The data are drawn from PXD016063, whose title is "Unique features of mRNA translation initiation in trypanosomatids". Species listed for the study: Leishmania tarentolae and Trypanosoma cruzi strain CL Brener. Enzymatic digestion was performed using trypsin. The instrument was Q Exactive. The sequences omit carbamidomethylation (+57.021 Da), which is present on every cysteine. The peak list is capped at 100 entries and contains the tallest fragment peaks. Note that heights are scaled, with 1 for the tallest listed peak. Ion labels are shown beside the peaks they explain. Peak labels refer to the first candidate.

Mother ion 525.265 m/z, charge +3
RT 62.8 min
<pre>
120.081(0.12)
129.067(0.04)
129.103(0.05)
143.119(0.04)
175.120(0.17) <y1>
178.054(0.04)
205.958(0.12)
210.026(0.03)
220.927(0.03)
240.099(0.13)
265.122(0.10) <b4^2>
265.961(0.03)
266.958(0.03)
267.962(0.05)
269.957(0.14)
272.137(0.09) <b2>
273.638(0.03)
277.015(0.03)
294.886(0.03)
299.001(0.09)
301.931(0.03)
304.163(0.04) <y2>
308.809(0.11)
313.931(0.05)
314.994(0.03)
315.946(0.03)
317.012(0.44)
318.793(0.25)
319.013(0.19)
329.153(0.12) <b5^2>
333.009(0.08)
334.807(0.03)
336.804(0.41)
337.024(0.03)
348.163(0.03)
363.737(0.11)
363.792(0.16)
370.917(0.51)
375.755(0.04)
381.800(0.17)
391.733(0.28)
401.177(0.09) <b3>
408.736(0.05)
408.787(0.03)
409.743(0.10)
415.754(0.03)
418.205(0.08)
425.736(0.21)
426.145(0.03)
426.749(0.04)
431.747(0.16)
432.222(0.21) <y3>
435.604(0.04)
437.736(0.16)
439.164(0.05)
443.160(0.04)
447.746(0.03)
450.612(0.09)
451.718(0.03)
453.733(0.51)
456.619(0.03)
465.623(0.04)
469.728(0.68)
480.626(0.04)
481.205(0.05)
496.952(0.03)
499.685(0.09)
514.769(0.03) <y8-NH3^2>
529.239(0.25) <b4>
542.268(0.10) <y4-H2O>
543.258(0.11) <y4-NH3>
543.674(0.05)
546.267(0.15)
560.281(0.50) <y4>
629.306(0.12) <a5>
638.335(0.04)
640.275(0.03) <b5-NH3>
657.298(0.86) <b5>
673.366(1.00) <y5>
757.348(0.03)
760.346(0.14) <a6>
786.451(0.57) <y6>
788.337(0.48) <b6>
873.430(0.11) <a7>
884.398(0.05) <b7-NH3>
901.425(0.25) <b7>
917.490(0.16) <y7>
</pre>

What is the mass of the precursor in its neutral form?
Neutral mass = 3 × (m/z − 1.00728) = 1572.773 Da.

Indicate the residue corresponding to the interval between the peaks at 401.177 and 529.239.
That is a gap of 128.062, so it matches glutamine (Q) (residue mass 128.059).

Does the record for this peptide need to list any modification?
No modification to report.

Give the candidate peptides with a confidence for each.
RDEQQMLLQQER
Estimated confidence: very strong